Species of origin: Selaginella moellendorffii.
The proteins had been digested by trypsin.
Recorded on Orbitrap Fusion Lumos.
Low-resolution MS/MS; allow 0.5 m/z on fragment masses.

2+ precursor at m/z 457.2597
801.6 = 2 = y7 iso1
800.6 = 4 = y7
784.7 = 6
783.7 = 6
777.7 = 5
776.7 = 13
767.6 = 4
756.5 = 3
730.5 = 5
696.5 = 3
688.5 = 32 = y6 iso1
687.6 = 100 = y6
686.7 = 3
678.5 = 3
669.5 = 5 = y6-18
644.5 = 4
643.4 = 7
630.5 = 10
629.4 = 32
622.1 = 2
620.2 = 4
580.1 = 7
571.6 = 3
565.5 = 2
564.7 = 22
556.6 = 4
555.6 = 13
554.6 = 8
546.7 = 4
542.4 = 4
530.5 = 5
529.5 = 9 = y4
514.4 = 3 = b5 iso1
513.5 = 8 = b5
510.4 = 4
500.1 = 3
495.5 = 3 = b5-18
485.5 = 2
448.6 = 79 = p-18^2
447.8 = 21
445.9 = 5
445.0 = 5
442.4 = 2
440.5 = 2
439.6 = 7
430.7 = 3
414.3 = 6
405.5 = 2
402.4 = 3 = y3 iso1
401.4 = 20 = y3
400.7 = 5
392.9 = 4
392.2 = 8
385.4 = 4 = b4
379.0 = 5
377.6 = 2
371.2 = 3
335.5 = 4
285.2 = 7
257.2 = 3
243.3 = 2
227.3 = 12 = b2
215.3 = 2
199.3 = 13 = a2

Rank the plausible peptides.
LLGTQPER (prob. 98%)

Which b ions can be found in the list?
b2, b4 and b5.